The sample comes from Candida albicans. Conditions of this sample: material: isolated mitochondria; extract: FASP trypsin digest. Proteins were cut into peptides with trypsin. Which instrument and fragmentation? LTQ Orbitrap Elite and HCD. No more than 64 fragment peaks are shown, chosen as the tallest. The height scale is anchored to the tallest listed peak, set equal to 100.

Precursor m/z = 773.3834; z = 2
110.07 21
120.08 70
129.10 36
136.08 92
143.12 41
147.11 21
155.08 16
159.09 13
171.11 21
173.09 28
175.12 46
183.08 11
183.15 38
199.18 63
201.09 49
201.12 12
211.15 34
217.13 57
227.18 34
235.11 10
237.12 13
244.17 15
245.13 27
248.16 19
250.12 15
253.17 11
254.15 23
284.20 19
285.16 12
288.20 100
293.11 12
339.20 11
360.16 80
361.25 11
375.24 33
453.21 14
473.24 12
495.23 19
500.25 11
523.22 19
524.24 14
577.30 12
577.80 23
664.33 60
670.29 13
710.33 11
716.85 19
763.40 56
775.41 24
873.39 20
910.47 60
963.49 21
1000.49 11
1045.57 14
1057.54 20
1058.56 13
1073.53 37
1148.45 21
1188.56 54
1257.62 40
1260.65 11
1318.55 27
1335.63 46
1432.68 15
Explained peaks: 136.08 -> immonium Y | 360.16 -> PFD internal | 120.08 -> immonium F | 910.47 -> y8 | 664.33 -> y6 | 763.40 -> y7 | 1188.56 -> y10 | 175.12 -> y1 | 1335.63 -> y11 | 183.15 -> a2 | 1073.53 -> y9 | 211.15 -> b2 | 375.24 -> y3 | 523.22 -> PFDY internal | 716.85 -> y12 2+ | 1432.68 -> y12 | 670.29 -> PFDYF internal | 577.30 -> y5 | 473.24 -> b4
Suggested sequence: IPFDYFVSSDLSR (prob. 99%)
Mods: none; Chemical formula: C72H104N16O22; Theoretical neutral mass: 1544.7511 Da; Share of listed intensity explained: 43%; Bond coverage: 10 of 12; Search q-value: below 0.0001; Protein: Phosphoglycerate mutase (CAALFM_C100520WA, Q5ABB4); Residues: 58-70